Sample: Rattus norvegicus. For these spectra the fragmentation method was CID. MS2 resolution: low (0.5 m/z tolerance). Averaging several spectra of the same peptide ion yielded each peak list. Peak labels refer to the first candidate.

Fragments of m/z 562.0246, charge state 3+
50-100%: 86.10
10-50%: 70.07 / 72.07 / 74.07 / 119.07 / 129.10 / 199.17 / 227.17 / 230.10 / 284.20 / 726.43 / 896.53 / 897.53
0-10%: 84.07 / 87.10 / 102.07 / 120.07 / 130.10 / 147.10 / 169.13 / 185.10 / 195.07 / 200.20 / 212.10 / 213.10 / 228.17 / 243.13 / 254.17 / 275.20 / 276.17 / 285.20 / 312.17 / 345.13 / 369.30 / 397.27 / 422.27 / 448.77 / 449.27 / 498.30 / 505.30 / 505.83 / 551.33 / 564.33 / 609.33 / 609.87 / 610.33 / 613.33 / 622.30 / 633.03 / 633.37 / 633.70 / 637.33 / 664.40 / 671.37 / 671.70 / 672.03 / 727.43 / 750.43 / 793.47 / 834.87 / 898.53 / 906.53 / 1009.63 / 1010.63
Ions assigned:
- y2 +TR, 276.17
- y8, 896.53
- y8 2+, 448.77
- y9 +L, 1009.63
- y9 2+, 505.30
- b3 +LGL, 284.20
- b4 +L, 397.27
- b4 2+, 199.17
- b11 2+, 613.33
- imm P, 70.07
- imm L/I, 86.10
- y8 13C, 897.53
- y9 13C, 1010.63
Top candidate: LGLLMFLPLLLLATR - strong
PTMs: none | Formula: C82H142N18O17S | Backbone bonds with an ion: 6 of 14 | Protein match: Plasma alpha-L-fucosidase (Fuca2, Q6AYS4) | Protein positions: 3-17 | Organism: Rattus norvegicus | Order taken from the database: L1-L3, M5-F6, P8-L11, L12-A13, T14-R15